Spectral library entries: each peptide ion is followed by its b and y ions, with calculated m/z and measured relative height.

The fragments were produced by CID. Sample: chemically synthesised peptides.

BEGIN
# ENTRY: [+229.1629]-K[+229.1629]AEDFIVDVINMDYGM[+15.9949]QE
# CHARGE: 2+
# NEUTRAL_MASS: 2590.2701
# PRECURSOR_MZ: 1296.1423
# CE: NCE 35
423.154 [1] <y3+>
480.176 [2] <y4+>
587.428 [9] <b1+>
643.239 [15] <y5+>
658.465 [3] <b2+>
738.429 [32] <b9++>
758.266 [9] <y6+>
787.508 [12] <b3+>
794.971 [16] <b10++>
851.993 [32] <b11++>
889.307 [8] <y7+>
902.535 [79] <b4+>
917.513 [11] <b12++>
975.026 [99] <b13++>
1003.350 [20] <y8+>
1049.603 [19] <b5+>
1056.558 [16] <b14++>
1085.069 [30] <b15++>
1116.434 [11] <y9+>
1158.586 [13] <b16++>
1162.687 [44] <b6+>
1215.502 [8] <y10+>
1222.616 [36] <b17++>
1261.756 [55] <b7+>
1330.529 [3] <y11+>
1376.783 [100] <b8+>
1429.597 [2] <y12+>
1475.851 [57] <b9+>
1542.682 [2] <y13+>
1588.935 [74] <b10+>
1689.750 [3] <y14+>
1702.978 [23] <b11+>
1834.018 [21] <b12+>
1949.045 [27] <b13+>
END

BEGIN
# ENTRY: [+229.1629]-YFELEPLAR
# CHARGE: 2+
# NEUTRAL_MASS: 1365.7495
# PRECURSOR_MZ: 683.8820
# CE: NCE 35
228.650 [3] <y4++>
246.156 [1] <y2+>
393.234 [16] <b1+>
456.293 [86] <y4+>
540.302 [9] <b2+>
585.336 [4] <y5+>
669.345 [32] <b3+>
698.420 [21] <y6+>
782.429 [18] <b4+>
827.462 [9] <y7+>
911.471 [100] <b5+>
974.531 [26] <y8+>
1008.524 [1] <b6+>
1121.608 [9] <b7+>
1192.645 [11] <b8+>
END

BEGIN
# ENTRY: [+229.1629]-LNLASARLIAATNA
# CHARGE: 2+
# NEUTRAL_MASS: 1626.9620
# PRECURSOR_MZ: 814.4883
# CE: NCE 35
305.146 [2] <y3+>
343.254 [11] <b1+>
376.183 [2] <y4+>
447.220 [5] <y5+>
457.297 [19] <b2+>
478.298 [9] <b7++>
534.840 [8] <b8++>
570.381 [14] <b3+>
586.343 [3] <y12++>
591.382 [17] <b9++>
626.901 [31] <b10++>
641.418 [20] <b4+>
643.365 [3] <y13++>
662.419 [36] <b11++>
673.388 [6] <y7+>
712.943 [53] <b12++>
728.450 [12] <b5+>
769.964 [100] <b13++>
799.488 [16] <b6+>
829.489 [6] <y8+>
900.526 [9] <y9+>
955.589 [6] <b7+>
987.558 [17] <y10+>
1058.595 [25] <y11+>
1068.673 [6] <b8+>
1171.679 [11] <y12+>
1181.757 [14] <b9+>
1252.794 [9] <b10+>
1285.722 [28] <y13+>
1323.831 [9] <b11+>
1424.879 [3] <b12+>
END

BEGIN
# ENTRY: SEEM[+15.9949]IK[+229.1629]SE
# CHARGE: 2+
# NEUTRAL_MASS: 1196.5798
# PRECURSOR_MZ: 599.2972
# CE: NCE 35
217.082 [8] <b2+>
235.092 [10] <y2+>
346.124 [7] <b3+>
353.221 [3] <y4++>
426.739 [7] <y5++>
482.255 [100] <b6++>
491.260 [42] <y6++>
493.160 [23] <b4+>
525.771 [61] <b7++>
555.781 [5] <y7++>
592.350 [56] <y3+>
606.244 [5] <b5+>
705.434 [23] <y4+>
852.470 [17] <y5+>
963.502 [22] <b6+>
981.512 [2] <y6+>
END